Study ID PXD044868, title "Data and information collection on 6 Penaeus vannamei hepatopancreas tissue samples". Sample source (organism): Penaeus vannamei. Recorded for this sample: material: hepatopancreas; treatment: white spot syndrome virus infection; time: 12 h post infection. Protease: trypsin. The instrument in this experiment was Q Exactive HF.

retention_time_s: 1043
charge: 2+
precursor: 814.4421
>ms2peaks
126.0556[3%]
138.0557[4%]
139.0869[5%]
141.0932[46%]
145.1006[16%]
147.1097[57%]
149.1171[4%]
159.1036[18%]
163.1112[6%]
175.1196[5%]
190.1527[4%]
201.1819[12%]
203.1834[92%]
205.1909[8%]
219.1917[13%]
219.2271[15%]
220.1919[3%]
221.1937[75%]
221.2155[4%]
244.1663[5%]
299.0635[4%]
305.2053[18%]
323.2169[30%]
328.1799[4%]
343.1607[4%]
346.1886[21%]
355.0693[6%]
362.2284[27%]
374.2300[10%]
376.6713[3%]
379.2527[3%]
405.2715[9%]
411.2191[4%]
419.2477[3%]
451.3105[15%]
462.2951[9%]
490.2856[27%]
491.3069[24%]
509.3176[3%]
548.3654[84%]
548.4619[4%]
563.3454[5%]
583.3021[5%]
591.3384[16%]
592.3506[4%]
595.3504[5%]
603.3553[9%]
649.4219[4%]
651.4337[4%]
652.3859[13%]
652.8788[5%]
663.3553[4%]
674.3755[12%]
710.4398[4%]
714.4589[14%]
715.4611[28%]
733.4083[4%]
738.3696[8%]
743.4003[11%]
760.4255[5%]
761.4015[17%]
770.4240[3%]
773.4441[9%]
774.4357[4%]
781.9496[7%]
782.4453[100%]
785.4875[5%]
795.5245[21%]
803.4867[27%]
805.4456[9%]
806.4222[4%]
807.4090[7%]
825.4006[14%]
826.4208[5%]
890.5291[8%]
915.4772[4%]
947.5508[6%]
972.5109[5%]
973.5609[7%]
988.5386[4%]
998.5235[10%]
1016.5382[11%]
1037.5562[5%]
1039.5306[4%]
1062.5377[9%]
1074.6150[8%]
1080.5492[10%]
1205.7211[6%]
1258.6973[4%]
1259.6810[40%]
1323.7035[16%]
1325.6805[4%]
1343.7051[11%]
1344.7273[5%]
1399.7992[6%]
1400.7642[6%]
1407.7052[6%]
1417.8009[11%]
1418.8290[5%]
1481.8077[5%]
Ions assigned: {"451.3105": "y1 +K[+304.2054]", "548.3654": "y2 +P", "649.4219": "y3 +T", "803.4867": "y5 +PG", "890.5291": "y6 +S", "1037.5562": "y7 +M[+15.9949]", "362.2284": "b1 +[+304.2054]-G", "490.2856": "b2 +Q", "591.3384": "b3 +T", "738.3696": "b4 +M[+15.9949]", "825.4006": "b5 +S", "1080.5492": "b8 +PGT", "785.4875": "y5-H2O", "973.5609": "y7-CH4SO", "674.3755": "b4-CH4SO", "761.4015": "b5-CH4SO", "807.4090": "b5-H2O", "915.4772": "b7-CH4SO", "1062.5377": "b8-H2O", "462.2951": "a2", "563.3454": "a3", "782.4453": "precursor-CH4SO^2+", "805.4456": "precursor-H2O^2+", "343.1607": "int. SPGT"}
Rank 1: [+304.2054]-GQTM[+15.9949]SPGTPK[+304.2054], probability 99%
Modifications: an iTRAQ 8-plex tag on the N-terminus, oxidation on M4 and an iTRAQ 8-plex tag on K10; Theoretical neutral mass: 1626.8861 Da; Mass error: -10.1 ppm; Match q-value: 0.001; Termini: one end was not made by the enzyme